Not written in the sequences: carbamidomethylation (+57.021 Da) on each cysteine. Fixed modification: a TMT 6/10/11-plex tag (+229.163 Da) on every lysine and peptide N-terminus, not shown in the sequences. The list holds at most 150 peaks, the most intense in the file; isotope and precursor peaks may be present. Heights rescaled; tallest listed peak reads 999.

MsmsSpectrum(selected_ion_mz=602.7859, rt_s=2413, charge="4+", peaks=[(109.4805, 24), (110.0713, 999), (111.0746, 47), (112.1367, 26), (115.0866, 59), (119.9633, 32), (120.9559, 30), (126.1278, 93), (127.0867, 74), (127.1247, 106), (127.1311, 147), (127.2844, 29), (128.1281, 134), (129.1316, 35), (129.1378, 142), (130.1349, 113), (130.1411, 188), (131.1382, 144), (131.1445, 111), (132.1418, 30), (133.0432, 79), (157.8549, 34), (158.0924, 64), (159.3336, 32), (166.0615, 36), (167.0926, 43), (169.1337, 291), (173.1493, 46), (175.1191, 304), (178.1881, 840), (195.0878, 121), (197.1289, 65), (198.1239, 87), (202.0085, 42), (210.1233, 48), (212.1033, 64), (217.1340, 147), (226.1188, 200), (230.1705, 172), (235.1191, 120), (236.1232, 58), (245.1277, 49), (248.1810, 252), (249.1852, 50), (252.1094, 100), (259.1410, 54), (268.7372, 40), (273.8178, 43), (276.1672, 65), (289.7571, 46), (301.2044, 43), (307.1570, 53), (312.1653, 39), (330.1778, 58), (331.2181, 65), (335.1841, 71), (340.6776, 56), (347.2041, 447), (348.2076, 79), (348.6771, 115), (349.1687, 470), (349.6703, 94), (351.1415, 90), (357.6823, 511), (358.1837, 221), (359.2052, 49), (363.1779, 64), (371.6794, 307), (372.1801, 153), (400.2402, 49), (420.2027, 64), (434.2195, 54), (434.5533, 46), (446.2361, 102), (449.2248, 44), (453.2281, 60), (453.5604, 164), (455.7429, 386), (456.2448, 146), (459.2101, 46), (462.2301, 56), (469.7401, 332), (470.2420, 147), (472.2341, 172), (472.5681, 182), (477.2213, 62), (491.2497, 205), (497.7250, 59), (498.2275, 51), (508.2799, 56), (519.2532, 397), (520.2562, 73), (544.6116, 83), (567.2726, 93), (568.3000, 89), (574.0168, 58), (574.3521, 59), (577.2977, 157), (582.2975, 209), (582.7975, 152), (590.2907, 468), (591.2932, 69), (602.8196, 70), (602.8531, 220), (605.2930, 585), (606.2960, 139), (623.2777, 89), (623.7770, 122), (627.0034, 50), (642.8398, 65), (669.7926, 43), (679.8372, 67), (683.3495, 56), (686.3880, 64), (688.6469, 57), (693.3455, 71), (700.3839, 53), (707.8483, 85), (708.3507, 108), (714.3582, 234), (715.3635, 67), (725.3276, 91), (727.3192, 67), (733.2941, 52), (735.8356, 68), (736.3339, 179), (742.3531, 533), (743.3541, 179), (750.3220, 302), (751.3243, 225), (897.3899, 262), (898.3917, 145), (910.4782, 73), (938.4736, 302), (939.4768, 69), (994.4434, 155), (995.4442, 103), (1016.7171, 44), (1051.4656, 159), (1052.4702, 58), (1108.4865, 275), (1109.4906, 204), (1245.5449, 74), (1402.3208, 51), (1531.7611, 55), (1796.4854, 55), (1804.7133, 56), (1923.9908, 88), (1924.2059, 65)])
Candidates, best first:
* TCNHPVPQHGGPFCAGDATR | confident
Elemental formula: C98[13C]4H155N32[15N]O31S2; Monoisotopic mass: 2407.1113 Da; Precursor error: +1.3 ppm; Matched intensity: 67%; Cleavages seen: 18 of 19; From protein: Properdin (CFP, P27918); Position in protein: 283-302; Taxon: Homo sapiens; Neutral mass: 2407.114 Da
Interpreted peaks: 175.1191 y1, 276.1672 y2, 347.2041 y3, 462.2301 y4, 519.2532 y5, 590.2907 y6, 750.3220 y7, 897.3899 y8, 994.4434 y9, 497.7250 y9++, 1051.4656 y10, 1108.4865 y11, 1245.5449 y12, 623.2777 y12++, 735.8356 y14++, 331.2181 b1, 491.2497 b2, 605.2930 b3, 742.3531 b4, 371.6794 b4++, 420.2027 b5++, 938.4736 b6, 469.7401 b6++, 582.2975 b8++, 434.2195 b9+++, 453.2281 b10+++, 707.8483 b11++, 472.2341 b11+++, 158.0924 y1-NH3, 259.1410 y2-NH3, 330.1778 y3-NH3, 733.2941 y7-NH3, 727.3192 y14-NH3++, 725.3276 b4-NH3, 577.2977 a3, 714.3582 a4, 910.4782 a6, 167.0926 internal HG-CO, 169.1337 internal PV-CO, 195.0878 internal HG, 197.1289 internal PV, 198.1239 internal PQ-CO, 212.1033 internal GGP, 217.1340 internal PF-CO, 226.1188 internal PQ, 235.1191 internal HP, 245.1277 internal PF, 252.1094 internal NH, 363.1779 internal PQH, 477.2213 internal PQHGG, 110.0713 H immonium, 133.0432 C(cam) immonium, 230.1705 intact tag, 126.1278 reporter ion, 127.1247 reporter ion, 127.1311 reporter ion, 128.1281 reporter ion, 129.1316 reporter ion, 129.1378 reporter ion, 130.1349 reporter ion, 130.1411 reporter ion, 131.1382 reporter ion, 131.1445 reporter ion, 111.0746 H immonium isotope, 132.1418 reporter ion isotope, 348.2076 y3 isotope, 372.1801 b4++ isotope, 434.5533 b9+++ isotope, 470.2420 b6++ isotope, 472.5681 b11+++ isotope, 498.2275 y9++ isotope, 520.2562 y5 isotope, 582.7975 b8++ isotope, 591.2932 y6 isotope, 606.2960 b3 isotope, 623.7770 y12++ isotope, 708.3507 b11++ isotope, 715.3635 a4 isotope, 743.3541 b4 isotope, 751.3243 y7 isotope, 898.3917 y8 isotope, 939.4768 b6 isotope, 995.4442 y9 isotope, 1052.4702 y10 isotope, 1109.4906 y11 isotope

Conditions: The sample was prepared from Homo sapiens. The sample was digested using trypsin. Fragmentation was carried out by HCD, with Q Exactive as the instrument.